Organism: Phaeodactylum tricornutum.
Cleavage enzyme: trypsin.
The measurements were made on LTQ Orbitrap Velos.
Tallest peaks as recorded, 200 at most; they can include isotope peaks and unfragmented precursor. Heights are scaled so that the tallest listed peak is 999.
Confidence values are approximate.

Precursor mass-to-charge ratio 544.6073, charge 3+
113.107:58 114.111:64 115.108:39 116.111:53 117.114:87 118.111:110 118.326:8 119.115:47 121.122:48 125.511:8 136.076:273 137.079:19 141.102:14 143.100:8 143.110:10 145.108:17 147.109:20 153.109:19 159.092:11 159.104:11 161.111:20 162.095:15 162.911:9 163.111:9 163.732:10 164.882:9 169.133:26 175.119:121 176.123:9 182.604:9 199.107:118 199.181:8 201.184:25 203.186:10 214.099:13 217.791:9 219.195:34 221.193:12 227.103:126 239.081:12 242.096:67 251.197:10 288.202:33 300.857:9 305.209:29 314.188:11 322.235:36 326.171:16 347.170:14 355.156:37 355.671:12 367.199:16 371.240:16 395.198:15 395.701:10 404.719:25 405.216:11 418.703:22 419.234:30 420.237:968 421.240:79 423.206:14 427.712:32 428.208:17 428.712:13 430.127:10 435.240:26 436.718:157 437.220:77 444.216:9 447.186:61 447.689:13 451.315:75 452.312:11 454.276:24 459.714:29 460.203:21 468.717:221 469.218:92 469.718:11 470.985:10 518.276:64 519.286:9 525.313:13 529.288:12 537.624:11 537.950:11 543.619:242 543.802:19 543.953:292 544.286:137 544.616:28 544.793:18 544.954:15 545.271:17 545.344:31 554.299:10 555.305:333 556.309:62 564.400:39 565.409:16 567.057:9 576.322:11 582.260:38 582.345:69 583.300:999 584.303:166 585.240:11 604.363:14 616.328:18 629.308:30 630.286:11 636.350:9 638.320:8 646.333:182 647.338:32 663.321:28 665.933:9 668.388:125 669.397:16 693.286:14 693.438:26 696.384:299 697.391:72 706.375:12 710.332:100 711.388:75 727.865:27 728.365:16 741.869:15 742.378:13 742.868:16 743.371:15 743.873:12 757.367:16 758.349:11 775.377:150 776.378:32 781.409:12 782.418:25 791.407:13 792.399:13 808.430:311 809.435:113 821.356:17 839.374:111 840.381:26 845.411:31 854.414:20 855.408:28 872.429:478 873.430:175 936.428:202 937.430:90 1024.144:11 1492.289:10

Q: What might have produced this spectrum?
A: {"(itraq8)-DYLPEQM(ox)M(ox)IR": "99%"}

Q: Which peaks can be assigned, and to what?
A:
y1+ +R	175.12
y2+ +I	288.20
y3+ +M(ox)	435.24
y5+ +QM(ox)	710.33
y5++	355.67
y6+ +E	839.37
y7+ +P	936.43
y7++	468.72
b1+ +(itraq8)-D	420.24
b2+ +Y	583.30
b3+ +L	696.38
y3-CH4SO+	371.24
y4-CH4SO+	518.28
y5-CH4SO+	646.33
y6-CH4SO+	775.38
y6-H2O+	821.36
y7-CH4SO+	872.43
y7-CH4SO++	436.72
y7-H2O++	459.71
y7-NH3++	460.20
a2+	555.31
a3+	668.39
internal-PE-CO	199.11
internal-PE	227.10
imm(Y)	136.08
reporter ion	113.11
reporter ion	114.11
reporter ion	115.11
reporter ion	116.11
reporter ion	117.11
reporter ion	118.11
reporter ion	119.12
reporter ion	121.12
imm(Y) iso1	137.08
y1+ iso1	176.12
b1+ iso1	421.24
y7-CH4SO++ iso1	437.22
y7++ iso1	469.22
y7++ iso2	469.72
a2+ iso1	556.31
b2+ iso1	584.30
y5-CH4SO+ iso1	647.34
a3+ iso1	669.40
b3+ iso1	697.39
y6-CH4SO+ iso1	776.38
y6+ iso1	840.38
y7-CH4SO+ iso1	873.43
y7+ iso1	937.43

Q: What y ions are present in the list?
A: y1, y2, y3, y5, y6 and y7.

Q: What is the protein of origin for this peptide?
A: Histidine--tRNA ligase, cytoplasmic (PTTT1_LOCUS33023, A0A8J9T006), residues 8 to 17.